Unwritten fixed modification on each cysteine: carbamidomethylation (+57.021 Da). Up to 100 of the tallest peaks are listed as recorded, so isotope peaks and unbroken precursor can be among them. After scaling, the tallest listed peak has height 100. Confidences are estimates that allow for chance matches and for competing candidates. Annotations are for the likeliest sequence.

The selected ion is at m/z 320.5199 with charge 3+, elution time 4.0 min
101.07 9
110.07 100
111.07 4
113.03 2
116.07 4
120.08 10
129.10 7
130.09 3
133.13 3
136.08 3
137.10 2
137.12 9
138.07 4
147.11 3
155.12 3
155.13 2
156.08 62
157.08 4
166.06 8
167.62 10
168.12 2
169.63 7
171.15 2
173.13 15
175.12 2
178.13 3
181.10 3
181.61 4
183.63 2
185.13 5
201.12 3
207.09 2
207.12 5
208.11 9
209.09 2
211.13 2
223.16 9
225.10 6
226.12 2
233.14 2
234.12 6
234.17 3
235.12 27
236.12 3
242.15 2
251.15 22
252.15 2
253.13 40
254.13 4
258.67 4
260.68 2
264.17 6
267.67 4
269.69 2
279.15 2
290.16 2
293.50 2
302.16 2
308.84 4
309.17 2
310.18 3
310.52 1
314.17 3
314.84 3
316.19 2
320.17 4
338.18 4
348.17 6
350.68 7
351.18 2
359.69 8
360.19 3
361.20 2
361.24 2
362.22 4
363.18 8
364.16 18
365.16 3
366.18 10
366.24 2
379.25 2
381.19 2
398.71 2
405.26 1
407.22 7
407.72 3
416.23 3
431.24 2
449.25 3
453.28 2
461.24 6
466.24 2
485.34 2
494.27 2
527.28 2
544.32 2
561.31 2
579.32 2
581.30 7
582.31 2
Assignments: y1 156.08; y2 253.13; y3 381.19; y4 494.27; y5 581.30; y6^2+ 359.69; y7^2+ 416.23; b3 379.25; y1-H2O 138.07; y2-H2O 235.12; y3-H2O 363.18; y3-NH3 364.16; y6-H2O^2+ 350.68; y7-H2O^2+ 407.22; b3-H2O 361.24; b3-NH3 362.22; b3-NH3^2+ 181.61; b4-NH3 449.25; parent-NH3^3+ 314.84; internal-SL-CO 173.13; internal-SL 201.12; internal-HS-H2O 207.09; internal-LH-CO 223.16; internal-HS 225.10; internal-QP 226.12; internal-LQ 242.15; internal-LH 251.15; internal-LHS-H2O 320.17; internal-LHS 338.18; internal-HSLQ 466.24; Q immonium 101.07; H immonium 110.07; H immonium 13C 111.07; y1 13C 157.08; y2-H2O 13C 236.12; internal-LH 13C 252.15; y2 13C 254.13; y6-H2O^2+ 13C 351.18; y6^2+ 13C 360.19; y3-NH3 13C 365.16; y7-H2O^2+ 13C 407.72; y5 13C 582.31
Match: KLHSLQPH - very high
Calculated mass: 958.5348 Da | Protein match: Cytoplasmic dynein 1 heavy chain 1 (DYNC1H1, Q14204) | Protein positions: 4112-4119 | Organism: Homo sapiens | Order not fixed by the main ion series: none

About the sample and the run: Sample species: Homo sapiens. Conditions of this sample: strain: SH-SY5Y; material: cells; genotype: tetracycline-inducible TrkA expression, induced; treatment: NGF, unstimulated control (SILAC mix); method: Q Exactive, triple SILAC labelling; extract: whole proteome, fractionated; silac time points: 0, 24, 48 h; fraction: F1. For these spectra the fragmentation method was HCD.